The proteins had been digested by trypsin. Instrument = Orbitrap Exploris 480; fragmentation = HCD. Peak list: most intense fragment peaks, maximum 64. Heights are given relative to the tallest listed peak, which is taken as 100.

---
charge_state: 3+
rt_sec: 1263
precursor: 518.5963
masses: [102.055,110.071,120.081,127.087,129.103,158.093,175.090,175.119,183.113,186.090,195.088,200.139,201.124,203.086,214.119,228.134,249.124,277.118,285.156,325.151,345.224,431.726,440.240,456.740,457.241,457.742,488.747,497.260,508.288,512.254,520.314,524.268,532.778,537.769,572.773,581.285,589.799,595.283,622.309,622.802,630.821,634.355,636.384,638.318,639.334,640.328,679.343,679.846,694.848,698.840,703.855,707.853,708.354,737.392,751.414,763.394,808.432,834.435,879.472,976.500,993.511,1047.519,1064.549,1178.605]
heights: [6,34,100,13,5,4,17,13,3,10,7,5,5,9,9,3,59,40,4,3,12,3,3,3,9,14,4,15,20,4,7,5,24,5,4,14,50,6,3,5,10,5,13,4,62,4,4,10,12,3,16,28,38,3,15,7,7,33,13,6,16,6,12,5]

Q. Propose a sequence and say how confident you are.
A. FEVNANQDKYGIR
Match probability: 0.99

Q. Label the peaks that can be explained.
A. 175.119 [y1 +R]; 345.224 [y3 +GI]; 508.288 [y4 +Y]; 636.384 [y5 +K]; 751.414 [y6 +D]; 879.472 [y7 +Q]; 440.240 [y7²⁺]; 993.511 [y8 +N]; 497.260 [y8²⁺]; 1064.549 [y9 +A]; 532.778 [y9²⁺]; 589.799 [y10²⁺ +N]; 639.334 [y11²⁺ +V]; 703.855 [y12²⁺ +E]; 277.118 [b2 +FE]; 158.093 [y1-NH3]; 431.726 [y7-NH3²⁺]; 488.747 [y8-NH3²⁺]; 1047.519 [y9-NH3]; 524.268 [y9-NH3²⁺]; 581.285 [y10-NH3²⁺]; 630.821 [y11-NH3²⁺]; 694.848 [y12-H2O²⁺]; 249.124 [a2]; 214.119 [internal VN]; 285.156 [internal VNA]; 102.055 [immonium E]; 120.081 [immonium F]

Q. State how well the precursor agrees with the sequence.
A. A theoretical m/z of 518.5951 puts the error at +2.4 ppm.

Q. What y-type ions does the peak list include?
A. y1, y3, y4, y5, y6, y7, y8, y9, y10, y11 and y12.

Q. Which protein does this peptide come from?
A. histidine kinase (Celly_1787, F0RBX6, Cellulophaga lytica), residues 350 to 362.

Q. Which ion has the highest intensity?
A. m/z 120.081 corresponds to immonium F, i.e. the immonium ion of phenylalanine.